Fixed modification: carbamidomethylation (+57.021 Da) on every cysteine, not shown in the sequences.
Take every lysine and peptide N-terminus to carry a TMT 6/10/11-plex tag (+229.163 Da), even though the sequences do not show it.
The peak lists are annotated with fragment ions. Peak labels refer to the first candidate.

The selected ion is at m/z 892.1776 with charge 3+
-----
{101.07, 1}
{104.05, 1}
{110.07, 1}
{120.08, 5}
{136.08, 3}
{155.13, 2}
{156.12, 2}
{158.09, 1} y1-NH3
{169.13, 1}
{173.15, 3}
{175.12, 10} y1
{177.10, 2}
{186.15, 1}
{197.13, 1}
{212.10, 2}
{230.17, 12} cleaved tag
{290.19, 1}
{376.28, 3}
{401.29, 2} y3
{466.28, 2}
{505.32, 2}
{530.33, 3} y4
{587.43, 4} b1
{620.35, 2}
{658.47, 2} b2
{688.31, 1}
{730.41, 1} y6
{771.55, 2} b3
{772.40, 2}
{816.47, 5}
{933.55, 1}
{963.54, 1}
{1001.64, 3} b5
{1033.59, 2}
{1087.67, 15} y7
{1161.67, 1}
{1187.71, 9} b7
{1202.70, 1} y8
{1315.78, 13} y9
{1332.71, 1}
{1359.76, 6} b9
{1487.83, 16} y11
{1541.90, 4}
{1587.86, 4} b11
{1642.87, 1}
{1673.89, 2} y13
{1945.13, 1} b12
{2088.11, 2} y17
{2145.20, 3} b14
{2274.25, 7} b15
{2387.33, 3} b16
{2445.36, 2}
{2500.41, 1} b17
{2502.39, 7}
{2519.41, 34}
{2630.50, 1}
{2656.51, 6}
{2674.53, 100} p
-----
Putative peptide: KALTEADGDLDKAEELLR (0.99)
PTMs: only the fixed ones; Formula: C108[13C]12H203N26[15N]3O38; Calculated mass: 2673.5157 Da; Explained intensity: 68%; Bond coverage: 13 of 17; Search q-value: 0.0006; Protein's organism: Cupriavidus necator; Order not shown by the fragments: T4-E5, A6-D7, G8-D9, A13-E14

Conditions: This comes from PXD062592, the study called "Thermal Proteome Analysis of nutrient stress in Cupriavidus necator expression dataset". Origin (species): Cupriavidus necator H16. Recorded for this sample: strain: H16; material: cells. The enzyme used for digestion was trypsin. Instrument = Q Exactive. Charge deconvolution was applied to those fragments whose charge was readable.